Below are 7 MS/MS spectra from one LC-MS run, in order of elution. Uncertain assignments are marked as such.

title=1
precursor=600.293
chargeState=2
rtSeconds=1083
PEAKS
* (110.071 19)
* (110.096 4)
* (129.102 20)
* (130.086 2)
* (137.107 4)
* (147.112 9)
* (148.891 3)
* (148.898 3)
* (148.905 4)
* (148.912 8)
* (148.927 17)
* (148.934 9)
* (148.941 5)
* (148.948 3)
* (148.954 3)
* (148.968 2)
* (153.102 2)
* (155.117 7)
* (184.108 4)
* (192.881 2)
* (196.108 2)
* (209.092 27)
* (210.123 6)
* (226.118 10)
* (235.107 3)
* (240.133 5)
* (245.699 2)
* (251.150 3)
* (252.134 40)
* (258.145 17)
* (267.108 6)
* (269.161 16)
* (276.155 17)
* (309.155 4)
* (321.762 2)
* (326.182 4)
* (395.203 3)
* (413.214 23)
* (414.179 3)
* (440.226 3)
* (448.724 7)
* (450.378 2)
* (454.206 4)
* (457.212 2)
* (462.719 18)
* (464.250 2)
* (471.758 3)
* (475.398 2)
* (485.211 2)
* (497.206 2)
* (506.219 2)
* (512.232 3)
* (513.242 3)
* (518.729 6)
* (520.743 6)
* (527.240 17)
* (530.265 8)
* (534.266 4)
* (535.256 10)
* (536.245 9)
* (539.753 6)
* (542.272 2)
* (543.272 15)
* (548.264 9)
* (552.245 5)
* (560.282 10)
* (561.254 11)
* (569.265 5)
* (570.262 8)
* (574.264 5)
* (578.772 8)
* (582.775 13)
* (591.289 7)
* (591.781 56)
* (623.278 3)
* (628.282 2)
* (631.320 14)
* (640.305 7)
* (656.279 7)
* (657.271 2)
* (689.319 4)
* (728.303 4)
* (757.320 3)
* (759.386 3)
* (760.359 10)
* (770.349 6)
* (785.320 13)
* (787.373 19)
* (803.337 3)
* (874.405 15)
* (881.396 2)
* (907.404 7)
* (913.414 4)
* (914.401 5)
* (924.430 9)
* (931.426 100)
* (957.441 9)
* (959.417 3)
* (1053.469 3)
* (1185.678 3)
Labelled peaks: y1 +K = 147.112, y2 +E = 276.155, y3 +H = 413.214, y4 +F = 560.282, y5 +A = 631.320, y6 +E = 760.359, y7 +N = 874.405, y8 +G = 931.426, y9 2+ +K = 530.265, b2 +(+26)-NK = 269.161, b3 +G = 326.182, b4 +N = 440.226, b5 +E = 569.265, b6 +A = 640.305, b7 +F = 787.373, b8 +H = 924.430, b8 2+ = 462.719, b9 +E = 1053.469, b9 2+ = 527.240, y1-H2O = 129.102, y1-NH3 = 130.086, y2-H2O = 258.145, y3-H2O = 395.203, y4-H2O = 542.272, y8-H2O = 913.414, y8-NH3 = 914.401, y8-H2O 2+ = 457.212, b2-H2O = 251.150, b2-NH3 = 252.134, b3-NH3 = 309.155, b5-NH3 = 552.245, b6-NH3 = 623.278, b7-NH3 = 770.349, b8-NH3 = 907.404, b8-NH3 2+ = 454.206, b9-NH3 2+ = 518.729, precursor-H2O 2+ = 591.289, precursor-NH3 2+ = 591.781, int(HE) = 267.108, int(FHE) = 414.179, int(EAFH) = 485.211, H immonium = 110.071
Top candidate: (+26)-NKGNEAFHEK
Certainty: 75%
Could also be: something unlisted [25%]
Precursor neutral mass: 1198.571 Da

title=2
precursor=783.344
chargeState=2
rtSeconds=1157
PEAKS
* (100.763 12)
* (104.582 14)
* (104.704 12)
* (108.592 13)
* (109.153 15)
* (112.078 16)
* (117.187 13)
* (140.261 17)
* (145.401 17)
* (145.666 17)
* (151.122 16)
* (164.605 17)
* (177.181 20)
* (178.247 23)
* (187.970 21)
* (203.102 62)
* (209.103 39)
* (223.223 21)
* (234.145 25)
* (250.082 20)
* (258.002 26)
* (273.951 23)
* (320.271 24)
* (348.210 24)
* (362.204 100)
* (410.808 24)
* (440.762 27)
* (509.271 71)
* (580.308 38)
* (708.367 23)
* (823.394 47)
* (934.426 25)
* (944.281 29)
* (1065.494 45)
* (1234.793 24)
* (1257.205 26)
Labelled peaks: y2 +SK = 234.145, y4 +GA = 362.204, y5 +F = 509.271, y6 +A = 580.308, y7 +Q = 708.367, y8 +D = 823.394, y9-NH3 = 934.426
Top candidate: AN(deam)ANNEQDQAFGASK
Certainty: 50%
Could also be: ANAN(deam)NEQDQAFGASK [20%]; ANANN(deam)EQDQAFGASK [15%]
Precursor neutral mass: 1564.673 Da

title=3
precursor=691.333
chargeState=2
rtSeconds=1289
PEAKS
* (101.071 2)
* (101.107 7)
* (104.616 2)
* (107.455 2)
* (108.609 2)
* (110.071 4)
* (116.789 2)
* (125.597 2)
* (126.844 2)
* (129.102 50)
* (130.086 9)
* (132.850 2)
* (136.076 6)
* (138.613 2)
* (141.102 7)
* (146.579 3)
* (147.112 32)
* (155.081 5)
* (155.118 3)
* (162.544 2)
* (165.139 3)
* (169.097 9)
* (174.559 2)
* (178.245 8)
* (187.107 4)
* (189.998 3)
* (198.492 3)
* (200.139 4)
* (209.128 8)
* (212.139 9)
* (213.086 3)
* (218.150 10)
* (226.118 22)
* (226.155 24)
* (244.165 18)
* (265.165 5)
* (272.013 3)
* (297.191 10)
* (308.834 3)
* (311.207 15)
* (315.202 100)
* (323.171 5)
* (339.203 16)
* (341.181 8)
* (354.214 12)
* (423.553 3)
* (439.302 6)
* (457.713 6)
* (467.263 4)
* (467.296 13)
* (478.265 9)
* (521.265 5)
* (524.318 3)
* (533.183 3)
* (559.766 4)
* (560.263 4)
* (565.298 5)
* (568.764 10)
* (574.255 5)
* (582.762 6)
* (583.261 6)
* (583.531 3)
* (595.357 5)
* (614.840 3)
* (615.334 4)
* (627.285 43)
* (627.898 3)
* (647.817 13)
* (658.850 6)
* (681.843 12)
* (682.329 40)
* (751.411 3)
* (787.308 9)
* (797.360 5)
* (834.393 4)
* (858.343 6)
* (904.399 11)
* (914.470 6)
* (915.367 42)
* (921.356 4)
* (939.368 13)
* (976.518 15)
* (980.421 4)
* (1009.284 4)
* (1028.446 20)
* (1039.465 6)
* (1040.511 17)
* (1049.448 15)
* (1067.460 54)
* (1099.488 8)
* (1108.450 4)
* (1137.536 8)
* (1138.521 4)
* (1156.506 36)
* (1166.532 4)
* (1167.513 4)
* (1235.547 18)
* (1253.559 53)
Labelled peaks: y1 +K = 147.112, y2 +A = 218.150, y3 +P = 315.202, y4 +Y = 478.265, y5 +S = 565.298, y6 +C(cys) = 787.308, y7 +A = 858.343, y8 +G = 915.367, y9 +I = 1028.446, y10 +A = 1099.488, y11 +G = 1156.506, y12 +P = 1253.559, y12 2+ = 627.285, b2 +KP = 226.155, b4 +GA = 354.214, b5 +I = 467.296, b6 +G = 524.318, b7 +A = 595.357, b9 +C(cys)S = 904.399, b10 +Y = 1067.460, b11 2+ +P = 582.762, b12 +A = 1235.547, y1-H2O = 129.102, y1-NH3 = 130.086, y2-H2O = 200.139, y3-H2O = 297.191, b2-NH3 = 209.128, b3-H2O = 265.165, b10-H2O = 1049.448, a1 = 101.107, a5 = 439.302, a10 = 1039.465, precursor-H2O 2+ = 682.329, int(PA-CO) = 141.102, int(PG) = 155.081, int(PA) = 169.097, int(PGA) = 226.118, int(PGAI) = 339.203, int(PGAIGA) = 467.263, Y immonium = 136.076, b11 2+ 13C = 583.261
Top candidate: KPGAIGAC(cys)SYPAK
Certainty: 90%
Matched intensity: 71%
Precursor neutral mass: 1380.651 Da

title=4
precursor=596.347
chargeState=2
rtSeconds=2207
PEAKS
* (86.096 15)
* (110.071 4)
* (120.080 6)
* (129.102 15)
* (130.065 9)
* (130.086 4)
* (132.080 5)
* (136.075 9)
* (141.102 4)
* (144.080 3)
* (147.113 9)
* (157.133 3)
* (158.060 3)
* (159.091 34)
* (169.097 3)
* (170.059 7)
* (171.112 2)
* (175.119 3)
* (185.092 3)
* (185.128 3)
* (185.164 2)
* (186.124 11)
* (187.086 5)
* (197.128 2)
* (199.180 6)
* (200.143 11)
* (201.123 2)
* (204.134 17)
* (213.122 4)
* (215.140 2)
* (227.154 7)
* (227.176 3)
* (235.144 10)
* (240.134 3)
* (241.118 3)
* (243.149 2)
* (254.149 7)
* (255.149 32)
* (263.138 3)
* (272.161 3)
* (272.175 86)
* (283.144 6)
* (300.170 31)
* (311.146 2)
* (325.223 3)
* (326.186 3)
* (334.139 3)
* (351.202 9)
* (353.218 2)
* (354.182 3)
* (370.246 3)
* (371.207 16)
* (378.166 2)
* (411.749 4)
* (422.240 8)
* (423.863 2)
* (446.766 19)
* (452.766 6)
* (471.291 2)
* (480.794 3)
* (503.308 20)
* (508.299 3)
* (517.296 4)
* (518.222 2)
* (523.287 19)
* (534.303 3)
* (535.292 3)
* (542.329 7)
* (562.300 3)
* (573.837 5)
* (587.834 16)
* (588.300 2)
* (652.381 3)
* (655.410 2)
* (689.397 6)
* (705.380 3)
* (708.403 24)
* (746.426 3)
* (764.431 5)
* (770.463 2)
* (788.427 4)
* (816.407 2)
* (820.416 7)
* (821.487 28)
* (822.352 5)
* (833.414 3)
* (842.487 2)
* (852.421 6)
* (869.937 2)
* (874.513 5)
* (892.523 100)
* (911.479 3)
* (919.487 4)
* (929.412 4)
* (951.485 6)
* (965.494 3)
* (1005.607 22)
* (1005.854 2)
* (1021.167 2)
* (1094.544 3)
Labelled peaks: y1 +K = 147.113, y2 +G = 204.134, y3 +F = 351.202, y4 +A = 422.240, y5 +T = 523.287, y6 +K(cam) = 708.403, y7 +L = 821.487, y8 +A = 892.523, y8 2+ = 446.766, y9 +L = 1005.607, y9 2+ = 503.308, b2 +WL = 300.170, b3 +A = 371.207, b6 +LK(cam)T = 770.463, y1-H2O = 129.102, y1-NH3 = 130.086, y2-H2O = 186.124, y8-H2O = 874.513, b5-NH3 = 652.381, a2 = 272.175, precursor-NH3 2+ = 587.834, int(LA-CO) = 157.133, int(LA) = 185.128, int(ALK(cam)) = 370.246, int(ALK(cam)T) = 471.291, L/I immonium = 86.096, F immonium = 120.080, W immonium = 159.091
Top candidate: WLALK(cam)TAFGK
Certainty: 75%
Could also be: something unlisted [25%]
Precursor neutral mass: 1190.679 Da

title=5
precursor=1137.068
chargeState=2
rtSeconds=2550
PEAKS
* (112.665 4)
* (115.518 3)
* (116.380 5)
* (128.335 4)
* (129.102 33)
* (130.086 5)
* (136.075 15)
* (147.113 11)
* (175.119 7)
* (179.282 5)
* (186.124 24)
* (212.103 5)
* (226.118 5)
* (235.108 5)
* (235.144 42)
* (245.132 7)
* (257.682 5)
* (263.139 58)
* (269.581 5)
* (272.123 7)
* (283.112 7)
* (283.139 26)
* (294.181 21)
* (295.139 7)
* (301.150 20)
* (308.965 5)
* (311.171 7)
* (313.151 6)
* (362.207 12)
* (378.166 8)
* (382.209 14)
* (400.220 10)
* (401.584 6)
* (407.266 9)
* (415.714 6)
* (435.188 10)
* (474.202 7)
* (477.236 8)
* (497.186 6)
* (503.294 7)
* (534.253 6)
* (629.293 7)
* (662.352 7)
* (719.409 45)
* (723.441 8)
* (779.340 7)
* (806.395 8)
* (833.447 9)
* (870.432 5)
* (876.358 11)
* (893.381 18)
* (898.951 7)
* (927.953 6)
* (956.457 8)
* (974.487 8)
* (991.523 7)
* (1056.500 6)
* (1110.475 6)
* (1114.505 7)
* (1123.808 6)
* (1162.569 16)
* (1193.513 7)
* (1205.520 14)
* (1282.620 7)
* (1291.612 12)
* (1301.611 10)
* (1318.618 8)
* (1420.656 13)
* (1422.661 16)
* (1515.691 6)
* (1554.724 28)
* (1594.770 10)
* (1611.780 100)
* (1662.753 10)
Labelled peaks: y1 +K = 147.113, y2 +F = 294.181, y3 +I = 407.266, y6 +PSQ = 719.409, y7 +N = 833.447, y9 +SA = 991.523, y11 +M(diox)F = 1301.611, y14 +PNV = 1611.780, y14 2+ = 806.395, y15 2+ +K = 870.432, y16 2+ +G = 898.951, y17 2+ +D = 956.457, b2 +VY = 263.139, b3 +V = 362.207, b4 +D = 477.236, b5 +G = 534.253, b6 +K = 662.352, b11 = 1282.620, b14 +SAN = 1554.724, y1-H2O = 129.102, y1-NH3 = 130.086, y9-NH3 = 974.487, y14-NH3 = 1594.770, b2-H2O = 245.132, b13-H2O = 1422.661, a2 = 235.144, int(GK) = 186.124, int(PN) = 212.103, int(FS) = 235.108, int(VDG) = 272.123, int(ANP) = 283.139, int(PSQ-H2O) = 295.139, int(DGK) = 301.150, int(PNV) = 311.171, int(PSQ) = 313.151, int(YVD) = 378.166, int(VDGK) = 400.220, int(YVDG) = 435.188, int(PNVM(diox)) = 474.202, Y immonium = 136.075
Top candidate: VYVDGKPNVM(diox)FSANPSQIFK
Certainty: 90%
Matched intensity: 71%
Precursor neutral mass: 2272.121 Da

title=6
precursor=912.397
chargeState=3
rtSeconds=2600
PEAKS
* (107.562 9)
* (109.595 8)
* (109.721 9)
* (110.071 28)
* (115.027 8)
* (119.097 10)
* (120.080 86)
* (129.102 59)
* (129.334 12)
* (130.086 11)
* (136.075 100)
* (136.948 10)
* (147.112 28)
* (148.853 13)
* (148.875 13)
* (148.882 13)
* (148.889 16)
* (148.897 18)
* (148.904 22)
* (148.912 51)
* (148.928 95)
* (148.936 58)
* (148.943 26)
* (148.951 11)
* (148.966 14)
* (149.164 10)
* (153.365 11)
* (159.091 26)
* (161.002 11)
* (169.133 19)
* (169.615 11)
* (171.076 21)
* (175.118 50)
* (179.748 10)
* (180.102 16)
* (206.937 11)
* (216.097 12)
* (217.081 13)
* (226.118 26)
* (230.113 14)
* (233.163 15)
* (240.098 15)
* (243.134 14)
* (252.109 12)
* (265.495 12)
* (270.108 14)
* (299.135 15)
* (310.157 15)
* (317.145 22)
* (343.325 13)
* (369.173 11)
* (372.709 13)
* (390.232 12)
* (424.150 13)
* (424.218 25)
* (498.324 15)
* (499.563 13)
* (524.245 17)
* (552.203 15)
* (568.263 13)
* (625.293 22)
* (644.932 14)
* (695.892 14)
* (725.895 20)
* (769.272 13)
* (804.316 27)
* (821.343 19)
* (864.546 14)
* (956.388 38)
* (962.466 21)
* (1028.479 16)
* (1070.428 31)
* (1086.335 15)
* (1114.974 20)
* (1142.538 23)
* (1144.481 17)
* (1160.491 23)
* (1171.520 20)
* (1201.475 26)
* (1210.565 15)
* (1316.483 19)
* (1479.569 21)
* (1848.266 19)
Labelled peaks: y1 +R = 175.118, y4 +SFD = 524.245, y5 +T = 625.293, y8 +GNC(cam) = 956.388, y9 +N = 1070.428, y10 +M = 1201.475, y12 +YD = 1479.569, b3 +STQ = 317.145, b9 = 1142.538, b2-H2O = 171.076, b3-H2O = 299.135, H immonium = 110.071, F immonium = 120.080, Y immonium = 136.075, W immonium = 159.091
Top candidate: STQLFWHQNIYDMNGNC(cam)TSFDR isolated at M+1
Certainty: 99%
Matched intensity: 30%
Precursor neutral mass: 2734.169 Da (M+1 peak)

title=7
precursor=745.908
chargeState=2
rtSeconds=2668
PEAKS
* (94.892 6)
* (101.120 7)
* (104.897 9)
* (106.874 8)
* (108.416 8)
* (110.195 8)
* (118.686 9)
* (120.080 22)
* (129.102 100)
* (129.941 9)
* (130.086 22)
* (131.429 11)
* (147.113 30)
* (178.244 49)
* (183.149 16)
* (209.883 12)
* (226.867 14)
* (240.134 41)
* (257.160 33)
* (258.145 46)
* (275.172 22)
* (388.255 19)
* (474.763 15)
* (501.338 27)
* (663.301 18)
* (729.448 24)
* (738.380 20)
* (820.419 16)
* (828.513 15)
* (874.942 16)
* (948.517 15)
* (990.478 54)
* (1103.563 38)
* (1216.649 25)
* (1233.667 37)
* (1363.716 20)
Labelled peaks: y1 +K = 147.113, y2 +Q = 275.172, y3 +I = 388.255, y4 +I = 501.338, y6 +ID = 729.448, y7 +V = 828.513, y10 +FE(me)D = 1233.667, b2 +KE = 258.145, b5 +FE(me)D = 663.301, b8 +VID = 990.478, b9 +I = 1103.563, b10 +I = 1216.649, y1-H2O = 129.102, y1-NH3 = 130.086, y2-H2O = 257.160, b2-H2O = 240.134, F immonium = 120.080
Top candidate: KEFE(me)DVIDIIQK
Certainty: 65%
Could also be: KEFED(me)VIDIIQK [15%]; something unlisted [20%]
Precursor neutral mass: 1489.801 Da

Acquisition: Sampled organism(s): Prevotella intermedia ATCC 25611 = DSM 20706. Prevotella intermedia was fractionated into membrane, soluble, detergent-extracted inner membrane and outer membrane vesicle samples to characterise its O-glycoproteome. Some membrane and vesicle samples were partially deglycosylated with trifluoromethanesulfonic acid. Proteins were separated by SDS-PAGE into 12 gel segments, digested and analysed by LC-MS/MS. Recorded for this sample: strain: ATCC 25611. The peptides come from proteins digested with trypsin. MS/MS acquired on Orbitrap Fusion Lumos.